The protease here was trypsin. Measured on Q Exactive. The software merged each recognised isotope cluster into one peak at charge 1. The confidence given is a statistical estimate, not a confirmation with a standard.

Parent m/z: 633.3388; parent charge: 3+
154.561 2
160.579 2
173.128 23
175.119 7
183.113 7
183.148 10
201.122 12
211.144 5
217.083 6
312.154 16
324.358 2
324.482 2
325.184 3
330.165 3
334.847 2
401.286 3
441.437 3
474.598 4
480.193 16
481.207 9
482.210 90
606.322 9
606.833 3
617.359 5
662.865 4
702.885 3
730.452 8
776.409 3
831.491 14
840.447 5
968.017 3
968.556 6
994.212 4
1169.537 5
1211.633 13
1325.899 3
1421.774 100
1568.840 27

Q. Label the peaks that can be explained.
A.
* 175.12 = y1 +R
* 401.29 = y3 +LI
* 617.36 = y5 +SE
* 730.45 = y6 +I
* 831.49 = y7 +T
* 968.56 = y8 +H
* 1211.63 = y10 +NE
* 606.32 = y10 2+
* 662.87 = y11 2+ +I
* 1421.77 = y12 +P
* 1568.84 = y13 +F
* 201.12 = b2 +LS
* 330.17 = b3 +E
* 702.89 = y12-NH3 2+
* 776.41 = y13-NH3 2+
* 840.45 = y14-H2O 2+
* 183.11 = b2-H2O
* 312.15 = b3-H2O
* 173.13 = a2
* 183.15 = int(PI-CO)
* 211.14 = int(PI)
* 217.08 = int(SE)
* 325.18 = int(PIN)

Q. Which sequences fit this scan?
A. LSEFPINEHTISELIR (99%)

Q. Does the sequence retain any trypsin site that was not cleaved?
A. Zero.